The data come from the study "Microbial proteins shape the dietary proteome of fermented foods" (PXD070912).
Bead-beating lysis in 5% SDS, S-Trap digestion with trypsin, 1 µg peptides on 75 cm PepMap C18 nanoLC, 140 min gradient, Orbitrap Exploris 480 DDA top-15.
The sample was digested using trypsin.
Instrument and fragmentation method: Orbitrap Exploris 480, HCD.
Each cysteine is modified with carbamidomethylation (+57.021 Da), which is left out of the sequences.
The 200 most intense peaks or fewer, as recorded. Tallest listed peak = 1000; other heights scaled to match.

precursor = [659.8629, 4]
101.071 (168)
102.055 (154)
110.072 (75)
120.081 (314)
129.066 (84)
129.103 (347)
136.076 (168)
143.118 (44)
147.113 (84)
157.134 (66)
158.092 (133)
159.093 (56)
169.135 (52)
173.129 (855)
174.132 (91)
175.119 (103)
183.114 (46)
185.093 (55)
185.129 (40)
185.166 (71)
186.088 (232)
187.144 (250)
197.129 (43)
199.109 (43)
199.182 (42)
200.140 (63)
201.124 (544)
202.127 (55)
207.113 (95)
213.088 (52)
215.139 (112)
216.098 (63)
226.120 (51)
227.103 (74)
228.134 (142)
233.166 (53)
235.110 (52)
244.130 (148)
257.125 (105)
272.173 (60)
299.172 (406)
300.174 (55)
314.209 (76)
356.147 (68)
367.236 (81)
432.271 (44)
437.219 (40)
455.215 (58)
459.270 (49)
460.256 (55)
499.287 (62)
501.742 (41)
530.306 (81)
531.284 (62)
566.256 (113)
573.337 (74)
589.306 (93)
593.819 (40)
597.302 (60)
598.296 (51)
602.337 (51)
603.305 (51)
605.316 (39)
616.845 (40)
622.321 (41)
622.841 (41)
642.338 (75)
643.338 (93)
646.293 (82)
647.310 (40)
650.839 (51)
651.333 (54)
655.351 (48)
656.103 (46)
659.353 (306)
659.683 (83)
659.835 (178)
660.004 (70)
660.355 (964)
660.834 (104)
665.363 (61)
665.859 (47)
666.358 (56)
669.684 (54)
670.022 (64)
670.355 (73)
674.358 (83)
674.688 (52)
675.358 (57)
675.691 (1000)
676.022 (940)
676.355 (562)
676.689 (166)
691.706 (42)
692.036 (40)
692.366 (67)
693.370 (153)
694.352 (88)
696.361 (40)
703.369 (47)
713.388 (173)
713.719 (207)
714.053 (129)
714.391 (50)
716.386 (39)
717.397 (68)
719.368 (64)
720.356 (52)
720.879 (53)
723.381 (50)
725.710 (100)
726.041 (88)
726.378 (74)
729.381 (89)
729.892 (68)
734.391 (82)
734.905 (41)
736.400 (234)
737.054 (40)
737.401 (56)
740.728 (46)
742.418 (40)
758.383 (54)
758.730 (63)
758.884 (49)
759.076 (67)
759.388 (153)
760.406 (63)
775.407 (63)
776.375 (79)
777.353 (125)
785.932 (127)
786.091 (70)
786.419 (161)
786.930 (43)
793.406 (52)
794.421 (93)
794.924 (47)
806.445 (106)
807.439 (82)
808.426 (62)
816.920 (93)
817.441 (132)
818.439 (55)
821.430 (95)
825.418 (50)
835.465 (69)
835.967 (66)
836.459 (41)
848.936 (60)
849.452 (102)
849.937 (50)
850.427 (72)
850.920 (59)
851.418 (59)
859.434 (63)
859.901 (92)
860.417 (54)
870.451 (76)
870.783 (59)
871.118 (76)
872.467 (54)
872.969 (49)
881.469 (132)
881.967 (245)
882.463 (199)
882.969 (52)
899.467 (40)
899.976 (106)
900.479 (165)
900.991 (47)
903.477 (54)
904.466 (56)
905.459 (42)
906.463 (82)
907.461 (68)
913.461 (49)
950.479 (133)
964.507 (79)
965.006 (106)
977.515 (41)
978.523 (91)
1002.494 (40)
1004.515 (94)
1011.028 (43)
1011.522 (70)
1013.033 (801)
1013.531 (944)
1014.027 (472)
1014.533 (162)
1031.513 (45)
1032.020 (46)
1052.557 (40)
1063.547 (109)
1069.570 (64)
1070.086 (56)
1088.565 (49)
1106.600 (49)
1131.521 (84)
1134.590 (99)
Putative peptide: SLLNALPEEVIQHTFNLKSQQAR
How sure: confident, 99%
Modified residues: none
Elemental formula: C116H190N34O36
Theoretical neutral mass: 2635.4082 Da
Matched intensity: 50%
Cleavages seen: 14 of 22
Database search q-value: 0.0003
Interpreted peaks:
ion	m/z
y17+++	675.691
y17++ iso1	1013.531
y17+++ iso1	676.022
a2+	173.129
y17++	1013.033
y17+++ iso2	676.355
b2+	201.124
y17++ iso2	1014.027
int. LNA	299.172
imm F	120.081
int. NA	186.088
y18+++ iso1	713.719
y18+++	713.388
imm Q	101.071
y17+++ iso3	676.689
y15++ iso1	900.479
y17++ iso3	1014.533
imm E	102.055
int. LN	228.134
b9-NH3+	950.479
y1-NH3+	158.092
y18+++ iso2	714.053
y13++	785.932
y15++	899.976
y16++ iso1	965.006
int. QQ	257.125
y1+	175.119
b22+++	821.430
y17-NH3++	1004.515
y5+	589.306
y16+++	643.338
a2+ iso1	174.132
y12++	729.381
y16++	964.507
b3+	314.209
imm H	110.072
int. PE	227.103
y14++	835.465
y6+	717.397
int. PEE	356.147
y14++ iso1	835.967
int. AL-CO	157.134
y18++	1069.570
int. SQ	216.098
int. LN-CO	200.140
b5+	499.287
y11++	665.363
int. PEEV	455.215
y11++ iso2	666.358
int. LNA iso1	300.174
b2+ iso1	202.127
y12-NH3++	720.879
y18+++ iso3	714.391
p-H2O++++	655.351
y11++ iso1	665.859
b2-H2O+	183.114
int. PE-CO	199.109
int. PEEVIQ	696.361
y19+++	737.054
int. AL	185.129